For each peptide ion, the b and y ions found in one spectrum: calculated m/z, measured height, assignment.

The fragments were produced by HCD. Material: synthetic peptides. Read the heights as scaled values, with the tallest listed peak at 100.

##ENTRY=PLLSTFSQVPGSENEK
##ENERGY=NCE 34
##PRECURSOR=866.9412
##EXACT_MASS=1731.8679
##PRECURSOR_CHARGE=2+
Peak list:
760.347 100% = y7, 211.144 40% = b2, 1074.506 13% = y10, 324.228 13% = b3,
859.416 12% = y8, 1409.654 9% = y13, 1221.575 8% = y11, 390.198 6% = y3,
1322.622 6% = y12, 411.260 5% = b4, 147.113 5% = y1, 663.294 4% = y6,
606.273 4% = y5, 1522.738 4% = y14, 874.467 3% = b8, 973.535 3% = b9,
987.474 3% = y9, 519.241 2% = y4, 276.155 2% = y2, 659.376 1% = b6,
512.308 1% = b5, 705.331 1% = y13²⁺, 818.415 1% = y15²⁺
//

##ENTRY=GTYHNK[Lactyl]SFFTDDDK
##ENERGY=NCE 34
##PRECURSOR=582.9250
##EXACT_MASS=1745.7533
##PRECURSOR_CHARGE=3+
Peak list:
593.241 100% = y5, 740.310 85% = y6, 262.140 68% = y2, 492.194 42% = y4,
377.167 37% = y3, 887.378 33% = y7, 147.113 27% = y1, 860.390 26% = b7,
573.242 23% = b5, 773.358 19% = b6, 974.410 12% = y8, 459.199 11% = b4,
1007.458 10% = b8, 159.076 10% = b2, 430.698 7% = b7²⁺, 387.182 5% = b6²⁺,
189.087 2% = y3²⁺, 1288.569 2% = y10, 743.318 2% = b12²⁺, 794.849 2% = y12²⁺,
713.318 2% = y11²⁺, 370.659 2% = y6²⁺, 1154.526 1% = b9, 297.124 1% = y5²⁺,
1174.526 1% = y9
//

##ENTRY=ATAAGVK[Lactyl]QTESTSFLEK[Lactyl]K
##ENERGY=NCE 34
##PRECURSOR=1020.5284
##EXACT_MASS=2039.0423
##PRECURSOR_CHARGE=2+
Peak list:
1241.626 100% = y10, 347.229 90% = y2, 1569.801 71% = y12, 1369.685 69% = y11,
1011.536 56% = y8, 372.188 40% = b5, 823.456 38% = y6, 589.356 34% = y4,
244.129 33% = b3, 1140.578 33% = y9, 736.424 30% = y5, 1725.891 28% = y14,
476.271 28% = y3, 471.256 24% = b6, 924.504 24% = y7, 147.113 17% = y1,
173.092 15% = b2, 315.166 12% = b4, 1668.869 12% = y13, 671.372 12% = b7
//

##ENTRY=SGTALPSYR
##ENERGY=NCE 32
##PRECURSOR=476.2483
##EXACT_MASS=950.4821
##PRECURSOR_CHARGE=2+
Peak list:
522.267 100% = y4, 635.351 22% = y5, 706.388 18% = y6, 175.119 13% = y1,
246.108 11% = b3, 317.146 10% = b4, 145.061 5% = b2, 261.637 5% = y4²⁺,
430.230 5% = b5, 318.179 3% = y5²⁺, 425.214 3% = y3, 338.182 2% = y2,
807.436 2% = y7, 864.457 1% = y8, 777.378 1% = b8
//

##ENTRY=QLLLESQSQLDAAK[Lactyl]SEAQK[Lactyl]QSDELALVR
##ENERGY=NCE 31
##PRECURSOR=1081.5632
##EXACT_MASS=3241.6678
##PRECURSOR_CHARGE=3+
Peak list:
902.494 100% = y8, 1030.553 99% = y9, 387.271 95% = y3, 175.119 79% = y1,
458.309 68% = y4, 274.187 55% = y2, 815.462 45% = y7, 812.451 40% = b7,
571.393 39% = y5, 1230.669 38% = y10, 1326.690 36% = b12, 1429.765 28% = y12,
715.386 27% = y12²⁺, 700.435 25% = y6, 1397.727 25% = b13, 468.318 17% = b4,
355.234 13% = b3, 242.150 13% = b2, 597.361 10% = b5, 823.423 9% = y14²⁺,
1358.727 9% = y11, 1645.839 5% = y14, 1140.626 5% = b10, 679.867 3% = y11²⁺
//

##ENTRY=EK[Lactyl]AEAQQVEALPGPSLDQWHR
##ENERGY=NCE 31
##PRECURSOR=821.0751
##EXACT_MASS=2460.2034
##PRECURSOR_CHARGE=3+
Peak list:
1192.586 100% = y10, 596.797 66% = y10²⁺, 175.119 41% = y1, 429.204 32% = b7²⁺,
548.270 32% = y9²⁺, 330.166 31% = b2, 741.343 25% = y5, 478.738 24% = b8²⁺,
857.400 23% = b7, 365.174 23% = b6²⁺, 653.339 22% = y11²⁺, 1038.512 19% = y8,
519.759 18% = y8²⁺, 543.259 16% = b9²⁺, 1095.533 16% = y9, 729.341 13% = b6,
626.316 13% = y4, 1305.670 12% = y11, 1269.632 11% = b11, 601.283 11% = b5,
866.942 9% = y15²⁺, 401.203 8% = b3, 530.246 7% = b4, 753.378 7% = y13²⁺,
1376.707 7% = y12, 578.778 6% = b10²⁺, 956.468 5% = b8, 498.257 5% = y3,
941.459 4% = y7, 1066.530 4% = y19²⁺, 1156.548 4% = b10, 471.233 3% = y7²⁺,
1085.511 3% = b9, 427.717 1% = y6²⁺, 1075.524 1% = b19²⁺, 966.490 1% = y17²⁺,
1607.791 1% = b15
//

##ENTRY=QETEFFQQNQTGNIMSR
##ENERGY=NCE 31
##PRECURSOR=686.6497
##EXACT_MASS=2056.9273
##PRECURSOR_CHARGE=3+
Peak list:
778.388 100% = y7, 677.340 93% = y6, 393.191 47% = y3, 1020.489 43% = y9,
635.267 39% = b5, 262.151 36% = y2, 906.446 34% = y8, 258.108 29% = b2,
175.119 25% = y1, 620.318 24% = y5, 506.276 24% = y4, 488.199 23% = b4,
1148.548 15% = y10, 712.341 15% = y12²⁺, 782.336 11% = b6, 359.156 10% = b3,
910.394 9% = b7, 638.807 4% = y11²⁺, 1038.453 3% = b8, 453.727 3% = y8²⁺,
850.396 2% = y14²⁺, 389.697 2% = y7²⁺, 965.442 2% = y16²⁺, 574.777 1% = y10²⁺,
1280.554 1% = b10, 1276.606 1% = y11, 197.099 1% = y3²⁺, 310.663 1% = y5²⁺,
1152.496 1% = b9
//